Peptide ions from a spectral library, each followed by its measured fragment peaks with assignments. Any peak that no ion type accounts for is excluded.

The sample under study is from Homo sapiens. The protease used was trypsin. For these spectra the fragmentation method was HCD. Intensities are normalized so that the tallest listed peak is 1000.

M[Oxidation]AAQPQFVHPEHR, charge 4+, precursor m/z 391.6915
101.071 <160> (Imm-Q)
110.071 <940> (Imm-H)
120.081 <265> (Imm-F)
175.118 <246> (y1)
191.085 <126> (a2)
219.080 <354> (b2)
226.119 <243> (b3-CH4SO)
269.640 <207> (y4++)
290.116 <253> (b3)
312.178 <234> (y2)
338.170 <376> (y5++)
354.177 <105> (b4-CH4SO)
382.864 <65> (y9+++)
384.203 <110> (internal FVH)
418.173 <156> (b4)
441.222 <68> (y3)
461.239 <228> (y7++)
516.263 <81> (y8-H2O++)
516.755 <302> (y8-NH3++)
538.274 <1000> (y4)
675.335 <185> (y5)
Certainty: confident, 99%